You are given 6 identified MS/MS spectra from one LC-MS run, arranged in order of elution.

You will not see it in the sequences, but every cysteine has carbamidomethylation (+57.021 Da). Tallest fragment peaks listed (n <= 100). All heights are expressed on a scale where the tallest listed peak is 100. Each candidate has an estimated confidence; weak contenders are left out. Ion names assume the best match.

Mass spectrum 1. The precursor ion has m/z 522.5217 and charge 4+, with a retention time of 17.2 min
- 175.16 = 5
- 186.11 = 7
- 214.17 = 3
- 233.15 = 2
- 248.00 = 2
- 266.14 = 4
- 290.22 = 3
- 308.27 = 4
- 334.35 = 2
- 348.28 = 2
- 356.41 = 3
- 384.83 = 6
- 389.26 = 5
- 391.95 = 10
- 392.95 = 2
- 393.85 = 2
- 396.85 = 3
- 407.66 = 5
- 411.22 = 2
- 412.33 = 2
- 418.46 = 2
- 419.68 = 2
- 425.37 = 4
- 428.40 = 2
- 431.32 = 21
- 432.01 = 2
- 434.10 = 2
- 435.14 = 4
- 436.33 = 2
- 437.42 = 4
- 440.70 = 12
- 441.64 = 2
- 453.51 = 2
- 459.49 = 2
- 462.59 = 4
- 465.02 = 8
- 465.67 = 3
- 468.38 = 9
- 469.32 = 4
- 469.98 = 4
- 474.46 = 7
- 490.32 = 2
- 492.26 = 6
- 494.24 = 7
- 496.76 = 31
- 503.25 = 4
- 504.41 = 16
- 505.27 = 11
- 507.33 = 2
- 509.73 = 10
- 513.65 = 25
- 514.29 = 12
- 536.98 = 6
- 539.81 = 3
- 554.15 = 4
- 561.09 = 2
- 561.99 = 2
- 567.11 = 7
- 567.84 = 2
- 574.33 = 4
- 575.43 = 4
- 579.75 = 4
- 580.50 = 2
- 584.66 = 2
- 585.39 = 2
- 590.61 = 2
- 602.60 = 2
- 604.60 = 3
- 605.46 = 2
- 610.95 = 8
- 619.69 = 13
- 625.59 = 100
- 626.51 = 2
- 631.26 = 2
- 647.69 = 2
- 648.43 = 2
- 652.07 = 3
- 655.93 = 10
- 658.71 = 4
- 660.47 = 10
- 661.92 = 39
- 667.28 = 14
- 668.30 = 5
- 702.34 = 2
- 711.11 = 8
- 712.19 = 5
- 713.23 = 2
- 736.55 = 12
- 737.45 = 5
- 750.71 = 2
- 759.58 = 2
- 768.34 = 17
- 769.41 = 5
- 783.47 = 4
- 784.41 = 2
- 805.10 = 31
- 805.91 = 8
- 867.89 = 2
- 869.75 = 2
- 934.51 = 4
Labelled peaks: 389.26 = y3 +NQK, 504.41 = y4 +D, 667.28 = y5 +Y, 768.34 = y6 +T, 805.10 = y15++, 625.59 = y17+++ +HK, 214.17 = b2 +NV, 660.47 = b13++, 440.70 = b13+++, 711.11 = b14++ +T, 668.30 = y5 isotope, 769.41 = y6 isotope
Matches:
1. NVHKPSGAKPGFVTYDNQK (prob. 0.99)
Source protein: Rqc2 homolog RqcH (rqcH, A0A0H3K7Q0)
Precursor neutral mass: 2086.058 Da

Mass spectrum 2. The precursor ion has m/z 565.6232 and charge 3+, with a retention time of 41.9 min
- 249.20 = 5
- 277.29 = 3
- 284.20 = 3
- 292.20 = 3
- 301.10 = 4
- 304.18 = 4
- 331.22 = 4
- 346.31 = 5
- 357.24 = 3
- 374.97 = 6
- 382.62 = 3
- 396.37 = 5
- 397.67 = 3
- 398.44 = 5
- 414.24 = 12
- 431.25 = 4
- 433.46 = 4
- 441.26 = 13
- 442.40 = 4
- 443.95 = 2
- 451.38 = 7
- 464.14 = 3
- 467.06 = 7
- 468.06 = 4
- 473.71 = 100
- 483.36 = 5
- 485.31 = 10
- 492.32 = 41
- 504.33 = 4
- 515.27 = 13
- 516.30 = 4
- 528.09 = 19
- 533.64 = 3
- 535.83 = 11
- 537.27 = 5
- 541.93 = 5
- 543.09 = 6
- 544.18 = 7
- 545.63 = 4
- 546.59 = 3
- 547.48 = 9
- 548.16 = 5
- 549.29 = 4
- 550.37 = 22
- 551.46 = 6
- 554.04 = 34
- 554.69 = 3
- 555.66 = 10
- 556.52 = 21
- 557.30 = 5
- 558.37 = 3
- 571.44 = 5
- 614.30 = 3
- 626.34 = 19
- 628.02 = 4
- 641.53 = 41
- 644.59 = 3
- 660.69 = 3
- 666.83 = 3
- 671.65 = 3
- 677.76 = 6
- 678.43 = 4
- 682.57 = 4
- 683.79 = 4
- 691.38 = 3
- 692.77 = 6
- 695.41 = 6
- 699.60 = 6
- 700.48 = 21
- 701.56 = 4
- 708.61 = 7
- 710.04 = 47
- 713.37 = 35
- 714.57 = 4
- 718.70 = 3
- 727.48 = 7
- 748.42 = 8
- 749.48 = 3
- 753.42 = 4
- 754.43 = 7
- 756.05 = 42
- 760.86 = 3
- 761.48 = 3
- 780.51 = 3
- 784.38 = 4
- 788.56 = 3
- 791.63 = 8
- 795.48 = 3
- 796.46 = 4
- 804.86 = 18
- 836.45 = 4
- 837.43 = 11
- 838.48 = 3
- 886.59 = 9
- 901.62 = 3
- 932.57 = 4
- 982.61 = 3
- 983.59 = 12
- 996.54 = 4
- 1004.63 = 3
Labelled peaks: 304.18 = y2 +ER, 441.26 = y3 +H, 554.04 = y4 +I, 691.38 = y5 +H, 748.42 = y6 +G, 932.57 = y8 +AL, 641.53 = y10++ +YW, 710.04 = y11++ +H, 473.71 = y11+++, 791.63 = y12++ +Y, 528.09 = y12+++, 277.29 = b2 +LY, 414.24 = b3 +H, 1004.63 = b8, 442.40 = y3 isotope, 749.48 = y6 isotope
Matches:
1. LYHYWALGHIHER (prob. 0.99)
Source protein: Uncharacterized protein (NWMN_1736, A0A0H3K974)
Precursor neutral mass: 1693.848 Da

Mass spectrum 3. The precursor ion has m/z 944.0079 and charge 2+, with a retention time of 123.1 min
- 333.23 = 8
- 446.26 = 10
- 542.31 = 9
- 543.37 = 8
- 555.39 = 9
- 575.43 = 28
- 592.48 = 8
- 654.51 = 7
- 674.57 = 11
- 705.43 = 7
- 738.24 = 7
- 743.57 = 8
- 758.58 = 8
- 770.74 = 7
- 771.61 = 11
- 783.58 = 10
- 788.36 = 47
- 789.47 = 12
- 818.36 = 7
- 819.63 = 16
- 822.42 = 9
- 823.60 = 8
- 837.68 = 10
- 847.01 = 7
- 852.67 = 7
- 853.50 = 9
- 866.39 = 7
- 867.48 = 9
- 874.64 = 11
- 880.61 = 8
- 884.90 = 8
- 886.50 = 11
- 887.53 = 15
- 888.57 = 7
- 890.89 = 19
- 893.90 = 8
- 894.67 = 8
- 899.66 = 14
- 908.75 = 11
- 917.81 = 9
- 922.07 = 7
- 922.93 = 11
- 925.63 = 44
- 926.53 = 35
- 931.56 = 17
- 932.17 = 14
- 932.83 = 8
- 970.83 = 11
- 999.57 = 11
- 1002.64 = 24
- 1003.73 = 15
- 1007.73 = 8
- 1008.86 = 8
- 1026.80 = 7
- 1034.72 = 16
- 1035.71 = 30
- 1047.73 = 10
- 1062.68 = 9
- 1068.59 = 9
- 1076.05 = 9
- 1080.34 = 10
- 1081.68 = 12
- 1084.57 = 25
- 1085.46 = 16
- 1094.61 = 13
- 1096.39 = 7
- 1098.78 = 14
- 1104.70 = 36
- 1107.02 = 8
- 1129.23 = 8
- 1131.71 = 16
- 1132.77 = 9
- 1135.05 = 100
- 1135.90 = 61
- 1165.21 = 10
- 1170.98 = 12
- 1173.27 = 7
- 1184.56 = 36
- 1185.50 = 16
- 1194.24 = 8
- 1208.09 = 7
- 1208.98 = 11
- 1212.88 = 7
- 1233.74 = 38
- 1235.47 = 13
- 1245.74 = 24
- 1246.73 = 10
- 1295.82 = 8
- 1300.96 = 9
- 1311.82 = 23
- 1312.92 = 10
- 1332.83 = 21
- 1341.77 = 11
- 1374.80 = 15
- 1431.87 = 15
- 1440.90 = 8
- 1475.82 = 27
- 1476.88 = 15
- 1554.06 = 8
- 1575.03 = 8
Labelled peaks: 592.48 = y5, 705.43 = y6 +L, 819.63 = y7 +N, 932.83 = y8 +I, 1047.73 = y9 +D, 1104.70 = y10 +G, 1233.74 = y11 +E, 1332.83 = y12 +V, 1431.87 = y13 +V, 555.39 = b5, 654.51 = b6 +V, 783.58 = b7 +E, 1068.59 = b10 +GDI, 1295.82 = b12 +NL, 575.43 = y5-NH3, 822.42 = b8-H2O
Matches:
1. VQEVVVEGDINLGQFLK (prob. 0.90)
2. VLVVTENEDVNVELSAR via the M+1 peak (prob. 0.05)
Precursor neutral mass: 1886.001 Da

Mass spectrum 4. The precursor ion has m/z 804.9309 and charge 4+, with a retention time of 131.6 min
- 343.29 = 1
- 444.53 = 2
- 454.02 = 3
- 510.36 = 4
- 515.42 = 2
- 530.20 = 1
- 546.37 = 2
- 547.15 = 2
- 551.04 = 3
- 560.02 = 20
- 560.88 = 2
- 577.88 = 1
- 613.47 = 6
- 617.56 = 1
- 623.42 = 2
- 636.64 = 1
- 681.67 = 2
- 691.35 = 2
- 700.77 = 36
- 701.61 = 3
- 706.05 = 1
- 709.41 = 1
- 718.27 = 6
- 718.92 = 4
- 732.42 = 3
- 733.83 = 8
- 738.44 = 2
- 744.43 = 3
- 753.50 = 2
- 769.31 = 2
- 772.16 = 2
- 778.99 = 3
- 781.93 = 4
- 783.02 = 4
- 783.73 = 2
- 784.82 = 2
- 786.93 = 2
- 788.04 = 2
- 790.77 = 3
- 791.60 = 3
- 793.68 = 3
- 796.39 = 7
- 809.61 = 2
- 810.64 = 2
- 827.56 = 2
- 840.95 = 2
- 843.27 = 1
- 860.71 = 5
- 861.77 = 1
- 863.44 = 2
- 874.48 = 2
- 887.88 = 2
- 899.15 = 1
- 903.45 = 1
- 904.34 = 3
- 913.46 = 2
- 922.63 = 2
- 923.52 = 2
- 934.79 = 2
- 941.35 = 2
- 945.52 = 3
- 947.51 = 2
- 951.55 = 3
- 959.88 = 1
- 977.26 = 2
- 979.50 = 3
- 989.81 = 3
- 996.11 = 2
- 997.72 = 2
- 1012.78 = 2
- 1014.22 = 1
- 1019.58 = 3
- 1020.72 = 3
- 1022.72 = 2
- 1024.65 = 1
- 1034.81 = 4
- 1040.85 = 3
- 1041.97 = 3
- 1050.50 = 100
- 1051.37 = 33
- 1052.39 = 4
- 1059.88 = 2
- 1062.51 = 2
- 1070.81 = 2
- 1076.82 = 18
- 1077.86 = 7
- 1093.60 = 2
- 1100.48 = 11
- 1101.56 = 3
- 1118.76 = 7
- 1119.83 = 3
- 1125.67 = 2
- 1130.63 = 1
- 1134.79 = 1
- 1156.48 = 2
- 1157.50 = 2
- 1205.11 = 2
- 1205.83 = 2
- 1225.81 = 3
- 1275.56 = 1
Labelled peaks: 1050.50 = y19++, 700.77 = y19+++, 1019.58 = b10, 1118.76 = b11 +V, 560.02 = b11++, 1100.48 = b11-H2O, 1101.56 = b11-H2O isotope, 1119.83 = b11 isotope
Matches:
1. GHMVEPSAPLVPIDDDTLLWINSGVATLKK (prob. 0.90)
Source protein: Alanine--tRNA ligase (alaS, A6QHF9)
Precursor neutral mass: 3215.694 Da

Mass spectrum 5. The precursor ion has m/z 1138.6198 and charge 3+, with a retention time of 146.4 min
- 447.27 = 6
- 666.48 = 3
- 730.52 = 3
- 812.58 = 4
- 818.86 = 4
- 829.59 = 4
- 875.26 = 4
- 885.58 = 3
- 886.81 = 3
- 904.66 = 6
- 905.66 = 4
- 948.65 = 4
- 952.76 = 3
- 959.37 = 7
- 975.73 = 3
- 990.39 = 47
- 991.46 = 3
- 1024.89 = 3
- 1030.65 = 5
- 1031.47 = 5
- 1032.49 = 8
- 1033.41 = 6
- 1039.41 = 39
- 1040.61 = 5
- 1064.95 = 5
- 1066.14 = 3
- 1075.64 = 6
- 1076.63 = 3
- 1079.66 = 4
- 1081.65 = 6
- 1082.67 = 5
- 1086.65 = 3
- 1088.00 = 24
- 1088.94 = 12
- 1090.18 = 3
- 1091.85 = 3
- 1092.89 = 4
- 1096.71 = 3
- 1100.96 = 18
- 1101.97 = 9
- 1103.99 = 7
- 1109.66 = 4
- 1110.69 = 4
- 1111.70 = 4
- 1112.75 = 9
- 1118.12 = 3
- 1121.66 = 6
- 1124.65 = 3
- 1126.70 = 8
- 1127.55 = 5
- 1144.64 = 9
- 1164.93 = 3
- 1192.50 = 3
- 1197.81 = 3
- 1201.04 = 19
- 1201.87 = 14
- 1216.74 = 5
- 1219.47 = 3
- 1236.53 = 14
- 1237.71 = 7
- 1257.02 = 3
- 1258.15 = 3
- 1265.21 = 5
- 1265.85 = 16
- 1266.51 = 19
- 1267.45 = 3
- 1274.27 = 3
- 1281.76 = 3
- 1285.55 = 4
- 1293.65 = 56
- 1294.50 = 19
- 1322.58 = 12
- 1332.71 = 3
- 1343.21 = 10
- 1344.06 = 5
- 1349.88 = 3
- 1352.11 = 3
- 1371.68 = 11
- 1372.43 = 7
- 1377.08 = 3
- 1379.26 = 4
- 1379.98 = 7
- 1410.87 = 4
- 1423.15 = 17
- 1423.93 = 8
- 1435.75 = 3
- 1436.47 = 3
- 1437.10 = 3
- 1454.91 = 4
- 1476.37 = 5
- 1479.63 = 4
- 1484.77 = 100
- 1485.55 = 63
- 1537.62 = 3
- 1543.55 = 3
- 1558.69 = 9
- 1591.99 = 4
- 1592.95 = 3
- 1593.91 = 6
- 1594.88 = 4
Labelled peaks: 904.66 = y9, 975.73 = y10 +A, 1216.74 = y12 +IQ, 1100.96 = y21++, 1144.64 = y22++ +S, 1201.04 = y23++ +L, 1236.53 = y24++ +A, 1343.21 = y26++ +VN, 1371.68 = y27++ +G, 1484.77 = y29++ +PE, 990.39 = y29+++, 1039.41 = y30+++ +F, 447.27 = b4, 1293.65 = y25++ or b13-H2O, 905.66 = y9 isotope
Matches:
1. GNQFPEGVNALSPQIIIGAQYIQAAGVAFALKK (prob. 0.99)
Source protein: Pyruvate dehydrogenase E1 component subunit alpha (pdhA, P60089)
Precursor neutral mass: 3412.838 Da

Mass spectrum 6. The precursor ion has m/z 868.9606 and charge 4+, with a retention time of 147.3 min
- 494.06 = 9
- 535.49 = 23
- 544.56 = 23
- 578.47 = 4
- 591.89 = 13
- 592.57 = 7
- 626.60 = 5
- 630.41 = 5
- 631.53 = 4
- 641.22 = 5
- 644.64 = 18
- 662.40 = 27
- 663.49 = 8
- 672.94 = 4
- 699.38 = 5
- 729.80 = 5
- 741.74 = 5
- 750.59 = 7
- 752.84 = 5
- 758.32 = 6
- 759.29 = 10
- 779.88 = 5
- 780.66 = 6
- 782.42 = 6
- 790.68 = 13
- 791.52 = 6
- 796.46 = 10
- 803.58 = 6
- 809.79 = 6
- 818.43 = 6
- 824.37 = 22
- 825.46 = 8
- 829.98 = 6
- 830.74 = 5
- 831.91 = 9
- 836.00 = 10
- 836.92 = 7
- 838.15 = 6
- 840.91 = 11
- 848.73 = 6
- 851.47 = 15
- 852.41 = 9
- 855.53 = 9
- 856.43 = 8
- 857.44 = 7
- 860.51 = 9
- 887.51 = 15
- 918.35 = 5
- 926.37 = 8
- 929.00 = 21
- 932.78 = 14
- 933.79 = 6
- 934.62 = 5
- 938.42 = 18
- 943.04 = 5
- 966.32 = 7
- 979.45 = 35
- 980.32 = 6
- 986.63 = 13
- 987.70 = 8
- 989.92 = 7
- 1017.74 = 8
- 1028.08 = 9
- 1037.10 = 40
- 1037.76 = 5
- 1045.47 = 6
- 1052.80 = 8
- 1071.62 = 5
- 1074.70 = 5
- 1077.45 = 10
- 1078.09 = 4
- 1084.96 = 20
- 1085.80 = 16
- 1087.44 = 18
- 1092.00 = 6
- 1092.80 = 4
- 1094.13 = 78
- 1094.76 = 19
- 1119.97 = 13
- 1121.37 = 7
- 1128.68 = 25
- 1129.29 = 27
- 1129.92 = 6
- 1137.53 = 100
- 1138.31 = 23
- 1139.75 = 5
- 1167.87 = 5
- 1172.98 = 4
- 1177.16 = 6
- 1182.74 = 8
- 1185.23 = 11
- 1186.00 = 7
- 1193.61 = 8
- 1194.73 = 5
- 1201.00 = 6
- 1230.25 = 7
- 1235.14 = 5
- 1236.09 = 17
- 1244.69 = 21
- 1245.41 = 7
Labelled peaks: 929.00 = y17++, 979.45 = y18++ +T, 662.40 = b6, 759.29 = b7 +P, 887.51 = b8 +Q, 986.63 = b9 +V, 494.06 = b9++, 544.56 = b10++ or y10++, 1137.53 = y21++ or b21++, 1193.61 = b22++ or y22++, 663.49 = b6 isotope, 987.70 = b9 isotope
Matches:
1. DGFKDVPQVTLSNDTTNIVEVLIETGISPSKR (prob. 0.90)
Source protein: Tyrosine--tRNA ligase (tyrS, A6QHR2)
Precursor neutral mass: 3471.813 Da

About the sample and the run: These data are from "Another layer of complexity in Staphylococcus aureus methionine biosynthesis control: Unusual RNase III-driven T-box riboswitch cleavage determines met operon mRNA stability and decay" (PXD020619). The sample was obtained from Staphylococcus aureus subsp. aureus str. Newman. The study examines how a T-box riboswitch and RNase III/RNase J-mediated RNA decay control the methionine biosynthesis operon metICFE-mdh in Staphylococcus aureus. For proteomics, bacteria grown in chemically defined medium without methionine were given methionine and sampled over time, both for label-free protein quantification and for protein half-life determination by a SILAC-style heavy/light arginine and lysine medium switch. Sample conditions: strain: Newman; material: cells; medium: chemically defined medium without methionine; treatment: methionine addition after methionine deprivation; dose: 10 mM methionine; time: 240 min after methionine addition; method: Orbitrap Elite, label-free. Digestion of the proteins employed trypsin. Ion dissociation was performed by CID. Fragment masses are of low resolution, good to about 0.5 m/z.